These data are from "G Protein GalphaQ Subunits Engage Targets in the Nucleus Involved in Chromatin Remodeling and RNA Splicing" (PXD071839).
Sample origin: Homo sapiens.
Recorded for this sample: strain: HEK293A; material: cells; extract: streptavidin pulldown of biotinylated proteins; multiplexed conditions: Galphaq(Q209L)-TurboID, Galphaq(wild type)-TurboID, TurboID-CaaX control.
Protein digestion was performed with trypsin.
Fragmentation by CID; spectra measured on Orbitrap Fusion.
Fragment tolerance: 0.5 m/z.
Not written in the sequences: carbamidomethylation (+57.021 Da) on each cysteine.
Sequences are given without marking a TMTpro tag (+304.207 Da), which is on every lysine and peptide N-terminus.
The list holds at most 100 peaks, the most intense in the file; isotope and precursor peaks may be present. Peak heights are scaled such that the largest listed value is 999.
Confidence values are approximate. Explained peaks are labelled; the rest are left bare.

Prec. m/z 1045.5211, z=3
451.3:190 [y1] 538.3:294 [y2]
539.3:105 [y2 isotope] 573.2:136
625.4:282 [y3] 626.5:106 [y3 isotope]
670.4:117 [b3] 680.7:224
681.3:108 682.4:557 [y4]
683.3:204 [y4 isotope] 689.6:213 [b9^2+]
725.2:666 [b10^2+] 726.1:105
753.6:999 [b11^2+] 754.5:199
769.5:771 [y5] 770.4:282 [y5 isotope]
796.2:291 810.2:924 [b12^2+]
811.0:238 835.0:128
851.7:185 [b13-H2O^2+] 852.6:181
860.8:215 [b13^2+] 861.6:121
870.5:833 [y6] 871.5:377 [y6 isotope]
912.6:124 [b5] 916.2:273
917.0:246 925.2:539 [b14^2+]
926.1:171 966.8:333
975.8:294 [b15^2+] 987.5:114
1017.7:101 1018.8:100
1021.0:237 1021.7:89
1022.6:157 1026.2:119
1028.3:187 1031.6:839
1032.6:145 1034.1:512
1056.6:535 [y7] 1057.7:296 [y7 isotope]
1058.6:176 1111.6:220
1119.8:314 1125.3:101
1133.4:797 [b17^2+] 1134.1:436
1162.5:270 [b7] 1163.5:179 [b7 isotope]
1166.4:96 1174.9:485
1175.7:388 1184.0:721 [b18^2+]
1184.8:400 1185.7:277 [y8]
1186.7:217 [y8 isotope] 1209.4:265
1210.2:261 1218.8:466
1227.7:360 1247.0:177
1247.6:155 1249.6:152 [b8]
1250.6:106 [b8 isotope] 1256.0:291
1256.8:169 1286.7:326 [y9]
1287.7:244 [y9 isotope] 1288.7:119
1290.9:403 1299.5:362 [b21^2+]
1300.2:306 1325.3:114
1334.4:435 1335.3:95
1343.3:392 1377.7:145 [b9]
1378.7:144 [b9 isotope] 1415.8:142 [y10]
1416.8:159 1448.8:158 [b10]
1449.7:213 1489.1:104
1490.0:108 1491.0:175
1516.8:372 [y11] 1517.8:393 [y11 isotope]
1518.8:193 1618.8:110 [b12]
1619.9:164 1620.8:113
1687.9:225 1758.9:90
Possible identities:
  VEHNQSYSQAGITETEWTSGSSK (0.99)
Modifications: only the fixed ones
Formula: C122[13C]14H210N32[15N]4O48
Precursor error: -1.1 ppm
Backbone bonds with an ion: 18 of 22
Protein match: Lamina-associated polypeptide 2, isoforms beta/gamma (TMPO, P42167)
Location: 217-239
Taxon: Homo sapiens
Measured neutral mass: 3133.541 Da